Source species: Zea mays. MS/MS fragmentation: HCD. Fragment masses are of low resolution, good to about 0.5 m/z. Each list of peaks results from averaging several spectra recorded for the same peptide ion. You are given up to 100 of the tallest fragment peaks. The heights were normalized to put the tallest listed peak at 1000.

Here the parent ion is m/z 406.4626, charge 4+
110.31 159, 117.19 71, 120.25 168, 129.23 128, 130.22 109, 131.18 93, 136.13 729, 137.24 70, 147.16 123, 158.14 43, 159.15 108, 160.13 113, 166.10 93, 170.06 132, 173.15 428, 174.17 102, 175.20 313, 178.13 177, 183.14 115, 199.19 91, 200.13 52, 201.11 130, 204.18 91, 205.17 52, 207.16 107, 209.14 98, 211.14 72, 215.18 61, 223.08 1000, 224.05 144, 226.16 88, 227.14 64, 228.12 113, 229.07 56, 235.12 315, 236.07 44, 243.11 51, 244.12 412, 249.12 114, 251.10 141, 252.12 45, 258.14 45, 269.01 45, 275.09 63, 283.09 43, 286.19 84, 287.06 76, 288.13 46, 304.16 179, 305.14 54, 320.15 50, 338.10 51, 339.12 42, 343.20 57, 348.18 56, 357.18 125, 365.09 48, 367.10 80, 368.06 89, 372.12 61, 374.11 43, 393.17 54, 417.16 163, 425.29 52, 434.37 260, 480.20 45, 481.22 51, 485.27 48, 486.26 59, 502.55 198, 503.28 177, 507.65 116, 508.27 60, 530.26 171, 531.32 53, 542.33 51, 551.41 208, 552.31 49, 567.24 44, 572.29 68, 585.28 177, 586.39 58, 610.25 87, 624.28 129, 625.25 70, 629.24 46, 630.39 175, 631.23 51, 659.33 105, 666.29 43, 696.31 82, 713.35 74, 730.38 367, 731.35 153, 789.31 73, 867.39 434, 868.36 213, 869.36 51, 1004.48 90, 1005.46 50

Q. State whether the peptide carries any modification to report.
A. Modifications to report: none.

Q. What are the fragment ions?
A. imm. Y = 136.13, y1 = 175.20, y3++ = 209.14, a2 = 223.08, b2 = 251.10, y2 = 304.16, y3 = 417.16, y7++ = 434.37, y4 = 530.26, y4 isotope = 531.32, y9++ = 551.41, y11++ = 630.39, y5 = 659.33, y6-NH3 = 713.35, y6 = 730.38, y6 isotope = 731.35, y7 = 867.39, y7 isotope = 868.36, y8 = 1004.48, y8 isotope = 1005.46

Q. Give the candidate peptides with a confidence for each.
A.
1. SYLSAPHHAELIER (prob. 99%)